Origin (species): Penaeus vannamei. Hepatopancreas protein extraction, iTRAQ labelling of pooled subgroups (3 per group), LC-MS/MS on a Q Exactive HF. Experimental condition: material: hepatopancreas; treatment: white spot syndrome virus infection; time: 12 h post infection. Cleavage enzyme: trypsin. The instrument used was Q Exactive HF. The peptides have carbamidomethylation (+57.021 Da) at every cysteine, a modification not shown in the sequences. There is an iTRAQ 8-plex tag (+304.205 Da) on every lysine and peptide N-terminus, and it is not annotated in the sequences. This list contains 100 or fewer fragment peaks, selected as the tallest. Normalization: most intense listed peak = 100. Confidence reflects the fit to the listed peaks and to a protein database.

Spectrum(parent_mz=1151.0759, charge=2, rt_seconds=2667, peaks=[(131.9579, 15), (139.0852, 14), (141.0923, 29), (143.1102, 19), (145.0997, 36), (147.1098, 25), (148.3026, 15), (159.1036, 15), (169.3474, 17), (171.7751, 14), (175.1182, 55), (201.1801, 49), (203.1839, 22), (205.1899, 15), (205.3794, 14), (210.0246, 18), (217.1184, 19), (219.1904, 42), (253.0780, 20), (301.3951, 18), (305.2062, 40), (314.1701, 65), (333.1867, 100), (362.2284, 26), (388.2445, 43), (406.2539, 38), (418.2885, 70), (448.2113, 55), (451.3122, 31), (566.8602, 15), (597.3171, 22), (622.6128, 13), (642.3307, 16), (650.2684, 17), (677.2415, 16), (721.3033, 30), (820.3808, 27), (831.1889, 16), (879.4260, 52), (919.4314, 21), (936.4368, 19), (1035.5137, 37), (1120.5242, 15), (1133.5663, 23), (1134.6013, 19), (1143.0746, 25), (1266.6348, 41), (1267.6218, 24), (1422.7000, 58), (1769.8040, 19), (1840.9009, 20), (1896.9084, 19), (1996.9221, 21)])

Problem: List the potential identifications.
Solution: TTQEDGVFTVVVASDDASR - 0.99

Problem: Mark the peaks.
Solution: 175.1182 (y1); 333.1867 (y3); 448.2113 (y4); 650.2684 (y6); 721.3033 (y7); 820.3808 (y8); 919.4314 (y9); 1266.6348 (y12); 1422.7000 (y14); 406.2539 (b1); 879.4260 (b5); 936.4368 (b6); 1035.5137 (b7)

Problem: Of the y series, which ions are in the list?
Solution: y1, y3, y4, y6, y7, y8, y9, y12 and y14.